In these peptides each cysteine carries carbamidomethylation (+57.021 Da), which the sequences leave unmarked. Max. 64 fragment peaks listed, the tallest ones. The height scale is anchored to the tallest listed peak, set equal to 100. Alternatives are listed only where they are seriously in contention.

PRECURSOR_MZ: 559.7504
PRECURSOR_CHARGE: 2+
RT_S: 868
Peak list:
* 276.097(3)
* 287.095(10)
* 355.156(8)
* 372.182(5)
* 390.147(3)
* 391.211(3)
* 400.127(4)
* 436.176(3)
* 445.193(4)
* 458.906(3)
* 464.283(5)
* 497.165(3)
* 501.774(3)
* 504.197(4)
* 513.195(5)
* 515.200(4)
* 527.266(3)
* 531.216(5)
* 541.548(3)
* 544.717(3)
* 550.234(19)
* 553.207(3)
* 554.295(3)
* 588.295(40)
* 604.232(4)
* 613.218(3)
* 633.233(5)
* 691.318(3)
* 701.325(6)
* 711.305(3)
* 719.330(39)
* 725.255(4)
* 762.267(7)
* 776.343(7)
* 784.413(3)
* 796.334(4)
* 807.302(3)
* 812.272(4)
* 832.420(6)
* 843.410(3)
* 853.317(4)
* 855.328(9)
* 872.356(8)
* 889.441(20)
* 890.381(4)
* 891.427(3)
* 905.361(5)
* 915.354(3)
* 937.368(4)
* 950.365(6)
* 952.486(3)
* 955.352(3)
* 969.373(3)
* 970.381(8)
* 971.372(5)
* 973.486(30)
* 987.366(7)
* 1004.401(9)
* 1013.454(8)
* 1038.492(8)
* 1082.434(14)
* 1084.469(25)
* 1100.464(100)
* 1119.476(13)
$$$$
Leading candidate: DNGLMTPQDK (prob. 90%)
Modified residues: none
Formula: C45H75N13O18S
Explained intensity: 24%
Protein's organism: Periconia digitata
Stretches of unproven order: D1-N2, T6-K10
Interpreted peaks: b3 at 287.095; y3-18 at 372.182; b5 at 531.216; y5 at 588.295; y6-18 at 701.325; b7-18 at 711.305; y6 at 719.330; y7 at 832.420; y8 at 889.441

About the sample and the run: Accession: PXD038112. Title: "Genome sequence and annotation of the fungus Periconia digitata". The sample material stems from Periconia digitata. Proteins were cut into peptides with trypsin. MS/MS acquired on timsTOF Pro.